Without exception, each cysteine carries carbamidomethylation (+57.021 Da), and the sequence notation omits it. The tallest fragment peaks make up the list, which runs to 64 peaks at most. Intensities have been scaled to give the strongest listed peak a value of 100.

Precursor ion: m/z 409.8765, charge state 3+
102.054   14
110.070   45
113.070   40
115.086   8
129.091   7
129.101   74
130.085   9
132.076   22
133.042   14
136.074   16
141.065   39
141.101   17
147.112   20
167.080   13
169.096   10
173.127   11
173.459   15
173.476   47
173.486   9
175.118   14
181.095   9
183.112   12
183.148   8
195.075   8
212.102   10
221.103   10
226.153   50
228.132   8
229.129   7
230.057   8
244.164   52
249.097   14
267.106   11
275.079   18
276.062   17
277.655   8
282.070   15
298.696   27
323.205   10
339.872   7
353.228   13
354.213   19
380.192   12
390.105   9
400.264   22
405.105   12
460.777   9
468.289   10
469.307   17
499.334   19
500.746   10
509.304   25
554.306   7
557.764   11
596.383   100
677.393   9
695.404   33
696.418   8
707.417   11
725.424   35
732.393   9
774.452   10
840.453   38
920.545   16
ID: INCDEPVRPK
Chance of being right: 0.99
Not ruled out: none in contention
Modifications: only the fixed ones; Mass error: -0.1 ppm; Cleavages seen: 9 of 9; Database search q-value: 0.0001; Neutral mass: 1226.608 Da; Order not fixed by the main ion series: none
Marked peaks: y1 at 147.112; y2 at 244.164; y3 at 400.264; y4 at 499.334; y5 at 596.383; y5^2 at 298.696; y6 at 725.424; y7 at 840.453; y8^2 at 500.746; y9^2 at 557.764; b2 at 228.132; y1-18 at 129.101; y1-17 at 130.085; y2-18 at 226.153; y6-18 at 707.417; y6-18^2 at 354.213; internal PVR at 353.228; internal NCD at 390.105; internal CDE at 405.105; imm. E at 102.054; imm. C(cam) at 133.042

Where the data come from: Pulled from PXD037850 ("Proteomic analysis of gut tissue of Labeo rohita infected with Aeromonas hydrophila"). The analysed material came from Labeo rohita. Sample details: material: intestine tissue; treatment: vehicle (PBS injection); time: 48 hours post infection. Protein digestion was performed with trypsin. Instrument = Orbitrap Fusion; fragmentation = HCD.